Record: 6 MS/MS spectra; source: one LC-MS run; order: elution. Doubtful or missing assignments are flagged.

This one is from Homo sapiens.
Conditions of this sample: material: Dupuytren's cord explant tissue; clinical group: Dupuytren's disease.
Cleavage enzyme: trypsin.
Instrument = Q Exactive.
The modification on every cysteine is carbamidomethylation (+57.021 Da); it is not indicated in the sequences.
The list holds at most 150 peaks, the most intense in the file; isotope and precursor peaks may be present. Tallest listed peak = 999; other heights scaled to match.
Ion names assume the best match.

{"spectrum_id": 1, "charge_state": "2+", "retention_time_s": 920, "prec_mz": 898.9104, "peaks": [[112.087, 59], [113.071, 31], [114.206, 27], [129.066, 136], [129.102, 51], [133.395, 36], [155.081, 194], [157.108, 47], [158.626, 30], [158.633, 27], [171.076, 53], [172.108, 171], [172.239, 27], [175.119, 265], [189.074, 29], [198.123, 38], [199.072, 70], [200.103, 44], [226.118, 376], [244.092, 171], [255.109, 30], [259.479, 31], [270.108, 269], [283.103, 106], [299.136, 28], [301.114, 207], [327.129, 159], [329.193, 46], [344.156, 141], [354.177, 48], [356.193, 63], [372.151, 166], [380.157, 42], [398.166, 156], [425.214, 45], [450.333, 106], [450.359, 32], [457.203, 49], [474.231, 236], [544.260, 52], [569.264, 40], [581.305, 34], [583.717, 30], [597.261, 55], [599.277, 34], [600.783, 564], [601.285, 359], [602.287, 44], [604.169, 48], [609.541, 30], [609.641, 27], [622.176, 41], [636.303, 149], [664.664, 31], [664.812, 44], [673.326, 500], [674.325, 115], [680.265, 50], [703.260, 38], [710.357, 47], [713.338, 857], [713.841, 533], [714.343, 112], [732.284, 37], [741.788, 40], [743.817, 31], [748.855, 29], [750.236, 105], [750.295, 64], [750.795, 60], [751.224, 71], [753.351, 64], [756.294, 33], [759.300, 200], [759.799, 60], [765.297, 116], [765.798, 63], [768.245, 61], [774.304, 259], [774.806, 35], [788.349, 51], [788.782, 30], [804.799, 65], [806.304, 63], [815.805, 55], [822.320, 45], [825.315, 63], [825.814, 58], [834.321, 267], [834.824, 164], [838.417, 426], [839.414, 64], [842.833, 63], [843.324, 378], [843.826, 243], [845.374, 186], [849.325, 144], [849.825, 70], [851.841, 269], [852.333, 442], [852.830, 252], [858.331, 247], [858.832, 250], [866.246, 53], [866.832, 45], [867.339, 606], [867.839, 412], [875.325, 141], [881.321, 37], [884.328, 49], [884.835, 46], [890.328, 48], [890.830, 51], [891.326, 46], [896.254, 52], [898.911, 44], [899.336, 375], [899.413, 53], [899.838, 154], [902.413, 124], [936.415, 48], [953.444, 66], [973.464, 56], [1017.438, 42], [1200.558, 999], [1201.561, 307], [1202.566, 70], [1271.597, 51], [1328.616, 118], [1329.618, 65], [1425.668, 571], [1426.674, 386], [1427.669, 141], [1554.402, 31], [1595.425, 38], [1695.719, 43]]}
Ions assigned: y1 at 175.119 | y4 at 474.231 | y7 at 673.326 | y8 at 788.349 | y9 at 845.374 | y10 at 973.464 | y12 2+ at 544.260 | y13 at 1200.558 | y13 2+ at 600.783 | y14 at 1271.597 | y14 2+ at 636.303 | y15 at 1328.616 | y15 2+ at 664.812 | y16 at 1425.668 | y16 2+ at 713.338 | y17 2+ at 748.855 | b3 at 244.092 | b4 at 301.114 | b5 at 372.151 | b8 at 597.261 | y1-H2O at 157.108 | y3-NH3 at 344.156 | y4-NH3 at 457.203 | b4-H2O at 283.103 | a8 at 569.264 | prec 2+ at 898.911 | AG internal at 129.066 | PG internal at 155.081 | P(ox)G internal at 171.076 | AGA internal at 200.103 | GAP internal at 226.118 | GAP(ox)G internal at 299.136 | P(ox)GGK internal at 356.193 | imm. R-NH3 at 112.087 | y13 2+ iso1 at 601.285 | y7 iso1 at 674.325 | y16 2+ iso1 at 713.841 | y16 2+ iso2 at 714.343 | prec 2+ iso1 at 899.413 | y13 iso1 at 1201.561 | y13 iso2 at 1202.566 | y15 iso1 at 1329.618 | y16 iso1 at 1426.674 | y16 iso2 at 1427.669
Leading candidate: GDAGAPGAP(ox)GGKGDAGAP(ox)GER 75%

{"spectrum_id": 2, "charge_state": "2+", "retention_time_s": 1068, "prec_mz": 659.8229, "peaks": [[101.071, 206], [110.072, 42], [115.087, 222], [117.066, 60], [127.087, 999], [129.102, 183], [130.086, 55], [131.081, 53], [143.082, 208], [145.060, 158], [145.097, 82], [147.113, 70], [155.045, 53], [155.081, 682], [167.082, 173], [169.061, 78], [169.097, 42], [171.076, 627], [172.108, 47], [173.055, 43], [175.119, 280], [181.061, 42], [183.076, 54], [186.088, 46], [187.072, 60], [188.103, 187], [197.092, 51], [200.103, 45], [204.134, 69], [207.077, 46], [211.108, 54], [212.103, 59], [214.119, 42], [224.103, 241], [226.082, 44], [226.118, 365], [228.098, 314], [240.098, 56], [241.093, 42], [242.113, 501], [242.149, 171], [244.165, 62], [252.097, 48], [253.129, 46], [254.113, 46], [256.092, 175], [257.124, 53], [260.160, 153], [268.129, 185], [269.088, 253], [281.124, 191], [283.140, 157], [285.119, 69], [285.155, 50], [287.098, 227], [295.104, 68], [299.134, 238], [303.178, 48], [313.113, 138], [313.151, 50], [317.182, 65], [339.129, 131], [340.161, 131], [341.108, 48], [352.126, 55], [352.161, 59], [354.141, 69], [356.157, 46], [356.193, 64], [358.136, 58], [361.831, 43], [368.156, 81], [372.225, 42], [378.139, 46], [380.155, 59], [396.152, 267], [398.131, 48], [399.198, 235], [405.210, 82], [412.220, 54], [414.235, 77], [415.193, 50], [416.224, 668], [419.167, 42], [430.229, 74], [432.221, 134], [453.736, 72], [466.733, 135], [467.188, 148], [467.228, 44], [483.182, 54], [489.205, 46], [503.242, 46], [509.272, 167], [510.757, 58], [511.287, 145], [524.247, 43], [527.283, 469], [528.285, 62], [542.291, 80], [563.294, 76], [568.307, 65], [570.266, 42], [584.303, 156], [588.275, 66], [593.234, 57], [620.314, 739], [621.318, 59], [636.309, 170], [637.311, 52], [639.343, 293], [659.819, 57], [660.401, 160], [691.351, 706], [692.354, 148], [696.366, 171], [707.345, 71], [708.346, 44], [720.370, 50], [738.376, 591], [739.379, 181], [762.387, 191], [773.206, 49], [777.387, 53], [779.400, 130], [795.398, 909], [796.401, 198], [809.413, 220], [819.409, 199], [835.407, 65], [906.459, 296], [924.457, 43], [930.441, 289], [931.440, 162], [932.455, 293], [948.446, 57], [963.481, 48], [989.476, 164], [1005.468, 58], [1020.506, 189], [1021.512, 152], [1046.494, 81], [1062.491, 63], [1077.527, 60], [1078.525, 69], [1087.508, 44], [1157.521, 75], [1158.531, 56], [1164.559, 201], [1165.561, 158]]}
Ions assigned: y1 at 147.113 | y2 at 260.160 | y3 at 317.182 | y4 at 430.229 | y5 at 527.283 | y6 at 584.303 | y8 at 738.376 | y9 at 795.398 | y11 at 1020.506 | y11 2+ at 510.757 | y12 at 1077.527 | y13 at 1164.559 | b2 at 155.081 | b3 at 242.113 | b4 at 299.134 | b6 at 524.247 | y1-H2O at 129.102 | y1-NH3 at 130.086 | y2-H2O at 242.149 | y4-H2O at 412.220 | b3-H2O at 224.103 | b4-H2O at 281.124 | a2 at 127.087 | a3 at 214.119 | prec 2+ at 659.819 | GPG internal at 212.103 | GPP(ox) internal at 268.129 | GPQ internal at 283.140 | GPQG internal at 340.161 | PSGPQ internal at 467.228 | imm. Q at 101.071 | y5 iso1 at 528.285 | y8 iso1 at 739.379 | y9 iso1 at 796.401 | y11 iso1 at 1021.512 | y12 iso1 at 1078.525 | y13 iso1 at 1165.561
Leading candidate: GPSGPQGPGGPP(ox)GP(ox)K 70%

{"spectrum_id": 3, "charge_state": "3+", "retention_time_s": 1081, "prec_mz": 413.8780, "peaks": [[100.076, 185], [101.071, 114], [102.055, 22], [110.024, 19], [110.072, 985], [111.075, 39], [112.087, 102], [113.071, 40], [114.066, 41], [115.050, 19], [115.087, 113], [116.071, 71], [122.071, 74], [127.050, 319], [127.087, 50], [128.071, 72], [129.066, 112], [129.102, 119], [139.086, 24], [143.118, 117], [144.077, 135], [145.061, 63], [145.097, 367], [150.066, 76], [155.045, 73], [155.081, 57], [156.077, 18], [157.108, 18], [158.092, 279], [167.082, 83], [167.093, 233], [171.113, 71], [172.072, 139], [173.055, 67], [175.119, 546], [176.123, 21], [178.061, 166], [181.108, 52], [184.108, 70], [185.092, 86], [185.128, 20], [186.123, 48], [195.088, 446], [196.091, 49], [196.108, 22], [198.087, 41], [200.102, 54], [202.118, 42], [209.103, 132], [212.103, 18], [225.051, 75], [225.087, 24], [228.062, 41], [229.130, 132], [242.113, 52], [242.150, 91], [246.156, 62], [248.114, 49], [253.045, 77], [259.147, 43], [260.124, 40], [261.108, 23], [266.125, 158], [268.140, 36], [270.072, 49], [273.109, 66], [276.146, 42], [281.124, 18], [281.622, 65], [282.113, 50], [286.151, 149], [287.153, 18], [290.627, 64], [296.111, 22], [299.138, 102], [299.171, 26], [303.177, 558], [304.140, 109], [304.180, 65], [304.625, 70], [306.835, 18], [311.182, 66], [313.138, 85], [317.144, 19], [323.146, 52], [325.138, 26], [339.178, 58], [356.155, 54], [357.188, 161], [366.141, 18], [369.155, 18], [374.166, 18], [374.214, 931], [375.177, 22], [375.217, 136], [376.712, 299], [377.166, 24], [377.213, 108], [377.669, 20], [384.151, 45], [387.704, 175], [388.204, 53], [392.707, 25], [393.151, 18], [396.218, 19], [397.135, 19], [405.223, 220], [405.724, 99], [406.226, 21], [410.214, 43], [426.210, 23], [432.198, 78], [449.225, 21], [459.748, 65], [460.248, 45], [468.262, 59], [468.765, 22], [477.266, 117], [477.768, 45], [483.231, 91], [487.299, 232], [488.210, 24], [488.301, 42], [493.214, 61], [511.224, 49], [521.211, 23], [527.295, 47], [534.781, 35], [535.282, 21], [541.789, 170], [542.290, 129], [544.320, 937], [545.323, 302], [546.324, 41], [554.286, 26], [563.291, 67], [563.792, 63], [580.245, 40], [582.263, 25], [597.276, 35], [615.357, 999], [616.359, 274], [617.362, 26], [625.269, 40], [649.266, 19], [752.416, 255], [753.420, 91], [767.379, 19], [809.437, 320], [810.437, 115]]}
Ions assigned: nothing assigned
Leading candidate: unassigned

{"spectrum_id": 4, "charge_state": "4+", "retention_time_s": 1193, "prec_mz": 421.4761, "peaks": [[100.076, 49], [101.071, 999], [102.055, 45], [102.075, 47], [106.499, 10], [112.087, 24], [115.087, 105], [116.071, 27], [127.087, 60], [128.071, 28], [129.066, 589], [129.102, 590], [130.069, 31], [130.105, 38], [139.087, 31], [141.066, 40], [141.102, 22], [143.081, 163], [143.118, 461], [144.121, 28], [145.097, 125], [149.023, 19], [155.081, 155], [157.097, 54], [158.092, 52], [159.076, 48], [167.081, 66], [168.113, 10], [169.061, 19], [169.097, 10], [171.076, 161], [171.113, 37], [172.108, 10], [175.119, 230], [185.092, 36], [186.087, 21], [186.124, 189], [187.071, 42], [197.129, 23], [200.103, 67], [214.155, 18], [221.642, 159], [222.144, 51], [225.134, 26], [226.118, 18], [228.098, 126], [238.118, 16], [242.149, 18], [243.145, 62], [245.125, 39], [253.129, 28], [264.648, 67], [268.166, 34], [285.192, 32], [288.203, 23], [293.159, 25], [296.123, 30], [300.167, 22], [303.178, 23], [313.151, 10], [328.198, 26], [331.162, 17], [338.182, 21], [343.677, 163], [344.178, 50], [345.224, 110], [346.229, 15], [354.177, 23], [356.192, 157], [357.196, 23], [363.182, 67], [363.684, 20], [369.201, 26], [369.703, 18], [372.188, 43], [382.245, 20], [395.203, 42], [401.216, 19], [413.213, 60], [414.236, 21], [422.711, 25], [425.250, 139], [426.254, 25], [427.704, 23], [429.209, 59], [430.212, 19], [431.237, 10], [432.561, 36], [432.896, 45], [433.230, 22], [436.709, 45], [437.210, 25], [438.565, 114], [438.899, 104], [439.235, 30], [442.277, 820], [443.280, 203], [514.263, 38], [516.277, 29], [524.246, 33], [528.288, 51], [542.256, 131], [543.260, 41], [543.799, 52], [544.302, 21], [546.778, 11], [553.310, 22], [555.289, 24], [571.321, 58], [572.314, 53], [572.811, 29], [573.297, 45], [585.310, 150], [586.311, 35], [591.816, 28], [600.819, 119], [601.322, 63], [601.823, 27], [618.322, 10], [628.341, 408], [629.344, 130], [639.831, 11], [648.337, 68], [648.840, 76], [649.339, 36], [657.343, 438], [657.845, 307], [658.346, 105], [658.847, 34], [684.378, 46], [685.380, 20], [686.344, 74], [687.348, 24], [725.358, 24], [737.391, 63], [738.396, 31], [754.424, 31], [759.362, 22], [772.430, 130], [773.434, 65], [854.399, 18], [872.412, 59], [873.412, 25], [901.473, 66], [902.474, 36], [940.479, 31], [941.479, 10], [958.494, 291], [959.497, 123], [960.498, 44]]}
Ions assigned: nothing assigned
Leading candidate: unassigned

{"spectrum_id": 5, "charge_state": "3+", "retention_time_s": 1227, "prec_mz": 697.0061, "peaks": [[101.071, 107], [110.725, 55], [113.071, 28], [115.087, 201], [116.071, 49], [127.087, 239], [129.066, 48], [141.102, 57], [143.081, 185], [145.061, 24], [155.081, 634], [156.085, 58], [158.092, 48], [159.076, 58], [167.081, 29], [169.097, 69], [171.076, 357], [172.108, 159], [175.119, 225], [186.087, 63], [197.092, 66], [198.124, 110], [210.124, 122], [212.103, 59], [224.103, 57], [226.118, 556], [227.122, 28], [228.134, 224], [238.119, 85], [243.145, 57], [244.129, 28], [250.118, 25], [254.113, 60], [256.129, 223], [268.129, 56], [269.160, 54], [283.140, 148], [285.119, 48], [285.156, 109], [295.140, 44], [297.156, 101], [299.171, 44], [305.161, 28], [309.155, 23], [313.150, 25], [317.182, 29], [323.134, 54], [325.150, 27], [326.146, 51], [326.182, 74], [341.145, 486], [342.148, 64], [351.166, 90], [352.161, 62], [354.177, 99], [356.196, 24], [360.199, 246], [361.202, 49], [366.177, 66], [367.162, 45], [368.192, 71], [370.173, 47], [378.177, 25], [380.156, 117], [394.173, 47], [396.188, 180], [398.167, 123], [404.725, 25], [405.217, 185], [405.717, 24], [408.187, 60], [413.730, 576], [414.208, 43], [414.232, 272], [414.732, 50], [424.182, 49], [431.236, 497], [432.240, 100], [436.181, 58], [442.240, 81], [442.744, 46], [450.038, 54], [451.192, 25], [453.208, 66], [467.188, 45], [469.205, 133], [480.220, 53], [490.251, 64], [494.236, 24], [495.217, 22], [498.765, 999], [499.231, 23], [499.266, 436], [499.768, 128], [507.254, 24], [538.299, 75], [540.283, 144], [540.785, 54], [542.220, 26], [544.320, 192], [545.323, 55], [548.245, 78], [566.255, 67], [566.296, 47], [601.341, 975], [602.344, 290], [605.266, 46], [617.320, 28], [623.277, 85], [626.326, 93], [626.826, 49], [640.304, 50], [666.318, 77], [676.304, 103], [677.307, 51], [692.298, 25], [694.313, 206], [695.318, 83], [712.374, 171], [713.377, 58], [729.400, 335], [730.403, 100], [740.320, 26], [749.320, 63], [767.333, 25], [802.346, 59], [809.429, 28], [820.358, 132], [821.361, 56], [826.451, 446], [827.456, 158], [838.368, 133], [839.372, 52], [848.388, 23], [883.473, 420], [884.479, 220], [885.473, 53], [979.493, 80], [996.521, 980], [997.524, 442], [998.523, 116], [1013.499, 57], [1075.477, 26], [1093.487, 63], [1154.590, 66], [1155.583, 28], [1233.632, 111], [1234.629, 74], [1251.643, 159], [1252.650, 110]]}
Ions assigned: y1 at 175.119 | y3 at 360.199 | y4 at 431.236 | y5 at 544.320 | y6 at 601.341 | y7 at 729.400 | y8 at 826.451 | y8 2+ at 413.730 | y9 at 883.473 | y9 2+ at 442.240 | y10 at 996.521 | y10 2+ at 498.765 | y12 at 1154.590 | y13 at 1251.643 | y13 2+ at 626.326 | b2 at 145.061 | b5 at 370.173 | b7 at 542.220 | b10 at 767.333 | b11 at 838.368 | b14 at 1093.487 | y1-NH3 at 158.092 | y4-NH3 at 414.208 | y7-NH3 at 712.374 | y8-NH3 at 809.429 | y8-NH3 2+ at 405.217 | y10-NH3 at 979.493 | y10-NH3 2+ at 490.251 | y11-H2O 2+ at 540.283 | y13-H2O at 1233.632 | y13-H2O 2+ at 617.320 | b3-H2O at 224.103 | b5-H2O at 352.161 | b6-H2O at 467.188 | b9-H2O at 692.298 | b10-H2O at 749.320 | b11-H2O at 820.358 | b14-H2O at 1075.477 | PG-CO internal at 127.087 | GA internal at 129.066 | PA-CO internal at 141.102 | P(ox)G-CO internal at 143.081 | PG internal at 155.081 | GT internal at 159.076 | PA internal at 169.097 | P(ox)G internal at 171.076 | QG internal at 186.087 | PQ-CO internal at 198.124 | PQ internal at 226.118 | PGT-H2O internal at 238.119 | PGT internal at 256.129 | P(ox)GP internal at 268.129 | GPQ internal at 283.140 | PAGA internal at 297.156 | QGI internal at 299.171 | SPGA internal at 313.150 | PGAD internal at 341.145 | P(ox)GPQ internal at 396.188 | PGADG internal at 398.167 | P(ox)GPQG internal at 453.208 | PGADGP internal at 495.217 | P(ox)GPQGI internal at 566.296 | imm. Q at 101.071 | PG internal iso1 at 156.085 | PQ internal iso1 at 227.122 | PGAD internal iso1 at 342.148 | y3 iso1 at 361.202 | y8-NH3 2+ iso1 at 405.717 | y8 2+ iso1 at 414.232 | y8 2+ iso2 at 414.732 | y4 iso1 at 432.240 | y9 2+ iso1 at 442.744 | y10 2+ iso1 at 499.266 | y10 2+ iso2 at 499.768 | y11-H2O 2+ iso1 at 540.785 | y5 iso1 at 545.323 | y6 iso1 at 602.344 | y13 2+ iso1 at 626.826 | y7-NH3 iso1 at 713.377 | y7 iso1 at 730.403 | b11-H2O iso1 at 821.361 | y8 iso1 at 827.456 | b11 iso1 at 839.372 | y9 iso1 at 884.479 | y10 iso1 at 997.524 | y10 iso2 at 998.523 | y13-H2O iso1 at 1234.629 | y13 iso1 at 1252.650
Leading candidate: GSPGADGPAGAPGTP(ox)GPQGIAGQR 90%
Calculated monoisotopic mass: 2087.9984 Da

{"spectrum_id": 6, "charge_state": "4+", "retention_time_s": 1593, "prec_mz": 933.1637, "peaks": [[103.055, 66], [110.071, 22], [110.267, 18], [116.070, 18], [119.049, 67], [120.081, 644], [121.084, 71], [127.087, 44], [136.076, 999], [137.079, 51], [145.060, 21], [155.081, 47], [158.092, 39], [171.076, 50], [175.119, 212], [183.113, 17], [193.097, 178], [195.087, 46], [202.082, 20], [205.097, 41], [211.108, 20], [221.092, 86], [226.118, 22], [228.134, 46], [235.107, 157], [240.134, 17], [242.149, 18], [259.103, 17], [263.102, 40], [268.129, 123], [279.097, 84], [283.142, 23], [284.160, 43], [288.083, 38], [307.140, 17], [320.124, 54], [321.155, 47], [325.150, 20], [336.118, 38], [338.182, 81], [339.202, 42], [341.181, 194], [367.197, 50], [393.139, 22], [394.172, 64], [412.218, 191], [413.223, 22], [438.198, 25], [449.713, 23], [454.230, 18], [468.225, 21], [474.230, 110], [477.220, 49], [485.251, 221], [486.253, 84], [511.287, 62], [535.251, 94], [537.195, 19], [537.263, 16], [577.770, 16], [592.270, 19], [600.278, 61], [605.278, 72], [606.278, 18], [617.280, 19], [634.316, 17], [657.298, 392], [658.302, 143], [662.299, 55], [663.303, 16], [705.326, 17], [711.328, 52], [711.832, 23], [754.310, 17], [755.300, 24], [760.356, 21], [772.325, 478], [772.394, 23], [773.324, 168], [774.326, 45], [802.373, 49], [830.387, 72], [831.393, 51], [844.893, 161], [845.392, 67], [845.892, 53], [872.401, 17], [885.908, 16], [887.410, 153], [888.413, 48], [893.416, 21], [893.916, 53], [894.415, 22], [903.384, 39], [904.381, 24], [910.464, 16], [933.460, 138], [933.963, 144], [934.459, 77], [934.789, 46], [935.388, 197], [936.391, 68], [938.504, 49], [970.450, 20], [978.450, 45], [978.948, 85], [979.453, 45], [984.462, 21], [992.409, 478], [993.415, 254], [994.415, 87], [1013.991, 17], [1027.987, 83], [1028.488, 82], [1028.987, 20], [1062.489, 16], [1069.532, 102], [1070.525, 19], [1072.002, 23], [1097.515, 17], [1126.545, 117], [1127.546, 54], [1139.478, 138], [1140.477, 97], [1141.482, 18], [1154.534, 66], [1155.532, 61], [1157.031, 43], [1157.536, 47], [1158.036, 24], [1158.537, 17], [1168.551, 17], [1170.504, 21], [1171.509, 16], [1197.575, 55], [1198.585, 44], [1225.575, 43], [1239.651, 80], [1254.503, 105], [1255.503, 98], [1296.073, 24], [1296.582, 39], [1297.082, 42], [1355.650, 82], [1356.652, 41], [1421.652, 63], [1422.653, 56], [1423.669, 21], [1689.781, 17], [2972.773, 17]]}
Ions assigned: y1 at 175.119 | y2 at 338.182 | y3 at 485.251 | y4 at 600.278 | y5 at 657.298 | y6 at 772.325 | y7 at 935.388 | y8 at 992.409 | y9 at 1139.478 | y10 at 1254.503 | b2 at 155.081 | b3 at 283.142 | b5 at 477.220 | b6 at 605.278 | b7 at 662.299 | b9 at 830.387 | b10 at 887.410 | b11 at 984.462 | b12 at 1097.515 | b13 at 1154.534 | b13 2+ at 577.770 | b16 at 1421.652 | b16 2+ at 711.328 | b19 2+ at 844.893 | b20 2+ at 893.416 | b22 2+ at 978.450 | b23 2+ at 1027.987 | b27 2+ at 1157.031 | b29 2+ at 1296.073 | y1-NH3 at 158.092 | y2-NH3 at 321.155 | y3-NH3 at 468.225 | y6-H2O at 754.310 | y6-NH3 at 755.300 | b24-H2O 2+ at 1062.489 | a2 at 127.087 | SG internal at 145.060 | P(ox)G internal at 171.076 | PP(ox)-CO internal at 183.113 | GY-CO internal at 193.097 | GH internal at 195.087 | SGG internal at 202.082 | FG internal at 205.097 | PP(ox) internal at 211.108 | GY internal at 221.092 | PQ internal at 226.118 | DF-CO internal at 235.107 | SGGG internal at 259.103 | DF internal at 263.102 | GPP(ox) internal at 268.129 | YD internal at 279.097 | DGD internal at 288.083 | DFG internal at 320.124 | GPP(ox)G internal at 325.150 | GYD internal at 336.118 | PP(ox)GV internal at 367.197 | GGYD internal at 393.139 | P(ox)GPP(ox)G internal at 438.198 | PP(ox)GVS internal at 454.230 | PP(ox)GPP(ox)G internal at 535.251 | P(ox)GPP(ox)GV internal at 537.263 | imm. H at 110.071 | imm. F at 120.081 | imm. Y at 136.076 | imm. F iso1 at 121.084 | imm. Y iso1 at 137.079 | y3 iso1 at 486.253 | b6 iso1 at 606.278 | y5 iso1 at 658.302 | b7 iso1 at 663.303 | b16 2+ iso1 at 711.832 | y6 iso1 at 773.324 | y6 iso2 at 774.326 | b9 iso1 at 831.393 | b19 2+ iso1 at 845.392 | b19 2+ iso2 at 845.892 | b10 iso1 at 888.413 | y7 iso1 at 936.391 | b22 2+ iso1 at 978.948 | b22 2+ iso2 at 979.453 | y8 iso1 at 993.415 | y8 iso2 at 994.415 | b23 2+ iso1 at 1028.488 | b23 2+ iso2 at 1028.987 | y9 iso1 at 1140.477 | y9 iso2 at 1141.482 | b13 iso1 at 1155.532 | b27 2+ iso1 at 1157.536 | b27 2+ iso2 at 1158.036 | b27 2+ iso3 at 1158.537 | y10 iso1 at 1255.503 | b29 2+ iso1 at 1296.582 | b29 2+ iso2 at 1297.082 | b16 iso1 at 1422.653
Leading candidate: GPQGHQGPAGPP(ox)GPP(ox)GPP(ox)GPP(ox)GVSGGGYDFGYDGDFYR 70%